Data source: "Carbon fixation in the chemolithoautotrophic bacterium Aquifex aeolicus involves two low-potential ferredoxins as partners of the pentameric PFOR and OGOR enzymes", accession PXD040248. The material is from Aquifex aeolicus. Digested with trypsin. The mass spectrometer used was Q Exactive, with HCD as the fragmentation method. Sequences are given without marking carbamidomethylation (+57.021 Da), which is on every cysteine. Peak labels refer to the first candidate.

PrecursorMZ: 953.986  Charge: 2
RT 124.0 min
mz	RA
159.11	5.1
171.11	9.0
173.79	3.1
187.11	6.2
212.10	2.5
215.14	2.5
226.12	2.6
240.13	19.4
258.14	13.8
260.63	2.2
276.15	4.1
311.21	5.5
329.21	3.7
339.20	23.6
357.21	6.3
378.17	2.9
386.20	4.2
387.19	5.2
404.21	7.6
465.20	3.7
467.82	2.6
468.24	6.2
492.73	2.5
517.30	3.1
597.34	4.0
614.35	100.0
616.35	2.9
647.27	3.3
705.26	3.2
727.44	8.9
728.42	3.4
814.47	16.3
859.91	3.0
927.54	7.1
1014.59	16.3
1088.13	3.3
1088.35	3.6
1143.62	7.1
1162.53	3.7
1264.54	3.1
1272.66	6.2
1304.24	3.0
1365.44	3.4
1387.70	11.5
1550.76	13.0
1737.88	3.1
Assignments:
276.15  y2 +EK
404.21  y3 +Q
517.30  y4 +L
614.35  y5 +P
727.44  y6 +I
814.47  y7 +S
927.54  y8 +L
1014.59  y9 +S
1143.62  y10 +E
1272.66  y11 +E
1387.70  y12 +D
1550.76  y13 +Y
171.11  b2 +AV
258.14  b3 +S
357.21  b4 +V
386.20  y3-18
387.19  y3-17
859.91  y15-18^2
240.13  b3-18
339.20  b4-18
1162.53  b11-18
329.21  a4
159.11  internal VS-28
187.11  internal VS
465.20  internal SVYD
468.24  internal PLQE
Suggested sequence: AVSVYDEESLSIPLQEK (99%)
PTMs: none
Calculated mass: 1905.9571 Da
Explained intensity: 83%
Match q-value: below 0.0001